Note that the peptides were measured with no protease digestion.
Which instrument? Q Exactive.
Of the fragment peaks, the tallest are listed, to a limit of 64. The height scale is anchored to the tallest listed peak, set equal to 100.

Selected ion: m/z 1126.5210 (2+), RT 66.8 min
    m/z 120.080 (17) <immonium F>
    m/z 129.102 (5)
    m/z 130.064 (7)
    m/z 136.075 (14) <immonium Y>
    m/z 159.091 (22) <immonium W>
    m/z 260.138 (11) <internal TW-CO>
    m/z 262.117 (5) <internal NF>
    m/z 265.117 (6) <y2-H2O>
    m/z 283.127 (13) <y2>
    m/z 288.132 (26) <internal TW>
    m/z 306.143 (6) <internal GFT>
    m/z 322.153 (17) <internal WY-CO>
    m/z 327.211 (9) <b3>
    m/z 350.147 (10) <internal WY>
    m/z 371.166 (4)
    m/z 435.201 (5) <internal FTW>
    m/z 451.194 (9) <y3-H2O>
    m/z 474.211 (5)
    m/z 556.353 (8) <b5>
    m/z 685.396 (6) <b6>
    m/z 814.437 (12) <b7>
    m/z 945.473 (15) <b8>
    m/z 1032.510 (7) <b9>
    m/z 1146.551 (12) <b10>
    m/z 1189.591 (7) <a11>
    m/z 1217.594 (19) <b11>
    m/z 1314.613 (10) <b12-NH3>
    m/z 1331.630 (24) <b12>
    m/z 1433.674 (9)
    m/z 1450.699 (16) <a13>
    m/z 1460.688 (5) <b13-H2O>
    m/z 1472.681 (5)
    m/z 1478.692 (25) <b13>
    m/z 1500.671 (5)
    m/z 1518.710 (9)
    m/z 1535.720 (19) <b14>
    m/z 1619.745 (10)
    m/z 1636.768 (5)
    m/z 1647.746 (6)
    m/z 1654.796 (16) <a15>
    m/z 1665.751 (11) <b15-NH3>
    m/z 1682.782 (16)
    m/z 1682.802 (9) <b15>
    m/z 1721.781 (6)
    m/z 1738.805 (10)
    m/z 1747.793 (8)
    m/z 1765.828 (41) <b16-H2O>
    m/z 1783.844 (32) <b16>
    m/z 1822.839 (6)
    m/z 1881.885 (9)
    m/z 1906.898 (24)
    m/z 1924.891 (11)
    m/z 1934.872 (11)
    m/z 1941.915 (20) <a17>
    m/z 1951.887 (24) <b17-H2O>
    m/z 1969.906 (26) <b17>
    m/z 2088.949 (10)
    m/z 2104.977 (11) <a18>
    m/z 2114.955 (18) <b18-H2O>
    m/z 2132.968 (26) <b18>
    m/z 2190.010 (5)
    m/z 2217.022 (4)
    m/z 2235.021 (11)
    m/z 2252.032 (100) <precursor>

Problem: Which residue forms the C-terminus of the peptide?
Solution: T, threonine.

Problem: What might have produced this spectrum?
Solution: GLRTKEEMSNANFGFTWYT, probability 0.99

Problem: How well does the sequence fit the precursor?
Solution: Since the calculated m/z is 1126.5257, the error works out to -4.2 ppm.

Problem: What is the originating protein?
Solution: NADH dehydrogenase [ubiquinone] 1 alpha subcomplex subunit 13 (Ndufa13, Q9ERS2), residues 126 to 144.